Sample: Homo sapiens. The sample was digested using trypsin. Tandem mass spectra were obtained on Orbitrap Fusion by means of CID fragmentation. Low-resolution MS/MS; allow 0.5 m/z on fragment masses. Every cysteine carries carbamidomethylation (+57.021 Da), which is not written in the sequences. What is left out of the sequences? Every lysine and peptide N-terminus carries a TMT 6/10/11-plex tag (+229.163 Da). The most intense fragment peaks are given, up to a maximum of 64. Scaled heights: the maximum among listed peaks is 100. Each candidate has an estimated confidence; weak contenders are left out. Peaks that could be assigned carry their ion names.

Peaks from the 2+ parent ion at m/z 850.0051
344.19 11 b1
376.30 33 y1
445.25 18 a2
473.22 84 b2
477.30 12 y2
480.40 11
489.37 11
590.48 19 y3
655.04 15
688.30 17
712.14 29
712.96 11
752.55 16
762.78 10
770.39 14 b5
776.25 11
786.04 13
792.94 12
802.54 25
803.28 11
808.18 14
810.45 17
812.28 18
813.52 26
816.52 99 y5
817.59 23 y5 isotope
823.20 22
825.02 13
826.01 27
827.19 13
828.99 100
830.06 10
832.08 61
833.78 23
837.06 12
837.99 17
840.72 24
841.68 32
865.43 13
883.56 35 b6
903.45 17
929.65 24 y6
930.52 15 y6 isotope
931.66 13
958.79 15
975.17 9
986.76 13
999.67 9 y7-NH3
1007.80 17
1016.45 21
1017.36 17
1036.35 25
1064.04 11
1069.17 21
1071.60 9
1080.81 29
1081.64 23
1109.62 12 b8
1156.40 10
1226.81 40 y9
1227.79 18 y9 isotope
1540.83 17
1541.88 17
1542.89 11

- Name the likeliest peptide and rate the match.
  NEPLSLPELTK - 0.99

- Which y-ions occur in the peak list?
  y1, y2, y3, y5, y6 and y9.

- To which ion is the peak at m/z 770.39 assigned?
  The peak at m/z 770.39 is the ion b5, which here means the first 5 residues (NEPLS), charge 1+.